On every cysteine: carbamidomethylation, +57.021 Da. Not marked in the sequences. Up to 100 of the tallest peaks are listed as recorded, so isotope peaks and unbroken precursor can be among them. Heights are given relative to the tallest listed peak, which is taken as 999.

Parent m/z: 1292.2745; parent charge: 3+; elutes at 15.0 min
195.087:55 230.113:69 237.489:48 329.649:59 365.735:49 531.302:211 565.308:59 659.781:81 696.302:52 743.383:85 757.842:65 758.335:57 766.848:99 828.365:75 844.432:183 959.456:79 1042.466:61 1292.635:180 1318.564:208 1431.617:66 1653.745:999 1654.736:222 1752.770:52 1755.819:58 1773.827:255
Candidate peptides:
1. HGIGLSTSSDSEM(+15.99)ITQLLAYTPPQEQDDTPDWVAR: 90%
Modifications: oxidation on M13; Chemical formula: C166H256N44O61S; Calculated monoisotopic mass: 3873.8003 Da; Error: +0.3 ppm; Share of listed intensity explained: 80%; Bond coverage: 11 of 34; Measured neutral mass: 3873.802 Da
Explained peaks: b2 at 195.09 | internal TQ at 230.11 | y4 at 531.30 | b6 at 565.31 | b13(2+) at 659.78 | y6 at 743.38 | b15-H2O(2+) at 757.84 | b15(2+) at 766.85 | y7 at 844.43 | y8 at 959.46 | b13 at 1318.56 | y14 at 1653.75 | y14 iso1 at 1654.74 | y31(2+) at 1755.82 | b17 at 1773.83

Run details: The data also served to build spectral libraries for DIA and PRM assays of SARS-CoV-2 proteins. The digestion used trypsin. Instrument | Orbitrap Fusion Lumos.